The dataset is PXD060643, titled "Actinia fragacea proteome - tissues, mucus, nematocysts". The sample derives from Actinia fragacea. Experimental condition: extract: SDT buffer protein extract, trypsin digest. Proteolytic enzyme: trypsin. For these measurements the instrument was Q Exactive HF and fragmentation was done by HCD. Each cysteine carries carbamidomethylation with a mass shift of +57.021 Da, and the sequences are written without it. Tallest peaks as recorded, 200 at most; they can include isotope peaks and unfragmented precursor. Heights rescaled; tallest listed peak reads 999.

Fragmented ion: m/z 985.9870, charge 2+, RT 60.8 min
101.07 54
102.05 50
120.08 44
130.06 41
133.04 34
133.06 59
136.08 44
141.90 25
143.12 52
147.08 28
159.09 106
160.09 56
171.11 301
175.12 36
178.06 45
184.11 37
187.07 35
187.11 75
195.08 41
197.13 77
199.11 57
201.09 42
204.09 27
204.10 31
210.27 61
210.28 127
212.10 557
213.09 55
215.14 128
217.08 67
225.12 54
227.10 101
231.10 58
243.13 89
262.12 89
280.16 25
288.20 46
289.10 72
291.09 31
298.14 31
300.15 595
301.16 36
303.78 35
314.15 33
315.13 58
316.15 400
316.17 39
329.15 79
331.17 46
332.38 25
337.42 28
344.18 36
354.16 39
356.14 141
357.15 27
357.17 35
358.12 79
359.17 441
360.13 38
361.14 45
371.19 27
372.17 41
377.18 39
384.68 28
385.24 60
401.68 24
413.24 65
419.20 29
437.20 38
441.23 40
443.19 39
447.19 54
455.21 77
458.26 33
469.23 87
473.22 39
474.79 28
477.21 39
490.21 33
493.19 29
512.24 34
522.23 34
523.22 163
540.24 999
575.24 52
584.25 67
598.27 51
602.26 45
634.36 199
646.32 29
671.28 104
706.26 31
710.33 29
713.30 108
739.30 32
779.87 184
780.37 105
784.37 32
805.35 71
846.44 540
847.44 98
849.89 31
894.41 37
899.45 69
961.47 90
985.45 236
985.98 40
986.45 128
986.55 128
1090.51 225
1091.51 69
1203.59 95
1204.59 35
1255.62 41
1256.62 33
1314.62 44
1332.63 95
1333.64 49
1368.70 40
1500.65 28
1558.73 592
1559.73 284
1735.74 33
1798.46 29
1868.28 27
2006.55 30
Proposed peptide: VAEIPEEIEDPDGGVFVR
ID confidence: 99%
Modified residues: none; Precursor error: -1.9 ppm; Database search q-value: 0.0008; Precursor neutral mass: 1969.959 Da; Specificity: one end was not made by the enzyme; Stretches of unproven order: V1-A2, P5-E6, P11-D12, G13-V17
Peak identities:
mz,ion
102.05,Imm-E
120.08,Imm-F
143.12,a2
171.11,b2
175.12,y1
300.15,b3
301.16,b3 isotope
354.16,internal EEI-18
356.14,internal PEE
357.15,internal PEE isotope
372.17,internal EEI
385.24,a4
413.24,b4
455.21,internal IEDP
469.23,internal EIPE
598.27,internal PEEIE
634.36,y6
713.30,internal PEEIED
779.87,y14^2+
780.37,y14^2+ isotope
846.44,y8
847.44,y8 isotope
961.47,y9
1090.51,y10
1091.51,y10 isotope
1203.59,y11
1204.59,y11 isotope
1314.62,y12-18
1332.63,y12
1333.64,y12 isotope
1558.73,y14
1559.73,y14 isotope